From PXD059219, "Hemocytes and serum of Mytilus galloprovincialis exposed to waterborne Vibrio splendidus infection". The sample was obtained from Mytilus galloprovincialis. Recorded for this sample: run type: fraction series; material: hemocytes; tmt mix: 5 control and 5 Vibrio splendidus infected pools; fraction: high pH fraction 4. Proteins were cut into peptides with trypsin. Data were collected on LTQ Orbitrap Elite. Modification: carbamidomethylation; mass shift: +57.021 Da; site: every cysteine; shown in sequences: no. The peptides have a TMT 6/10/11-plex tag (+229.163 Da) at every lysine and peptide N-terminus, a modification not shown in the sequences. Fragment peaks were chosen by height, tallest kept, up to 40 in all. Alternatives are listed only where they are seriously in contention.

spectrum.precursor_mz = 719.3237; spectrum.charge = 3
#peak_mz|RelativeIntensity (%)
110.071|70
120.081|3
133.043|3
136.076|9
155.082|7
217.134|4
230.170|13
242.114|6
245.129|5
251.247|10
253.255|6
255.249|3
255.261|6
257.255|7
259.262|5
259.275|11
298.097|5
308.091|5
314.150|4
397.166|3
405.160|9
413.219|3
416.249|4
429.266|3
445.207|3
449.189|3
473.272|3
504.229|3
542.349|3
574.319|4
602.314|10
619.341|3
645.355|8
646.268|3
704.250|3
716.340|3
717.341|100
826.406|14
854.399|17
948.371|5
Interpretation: WGEDHIPGSPFCVHCE
Conf.: 99%
Mods: only the fixed ones | Formula: C92[13C]4H135N24[15N]O28S2 | Calculated mass: 2154.9454 Da | Precursor mass error: +1.8 ppm | Backbone bonds with an ion: 8 of 15 | Organism: Mytilus galloprovincialis
Interpreted peaks: 110.07: imm. H, 120.08: imm. F, 133.04: imm. C(cam), 155.08: int PG, 217.13: int PF-28, 230.17: intact tag, 242.11: int PGS, 245.13: int PF, 298.10: int HC, 308.09: y2, 397.17: int CVH, 405.16: int PFC, 416.25: b1, 473.27: b2, 504.23: int PFCV, 574.32: a3, 602.31: b3, 646.27: int PGSPFC, 704.25: y5, 717.34: b4, 826.41: a5, 854.40: b5, 948.37: y7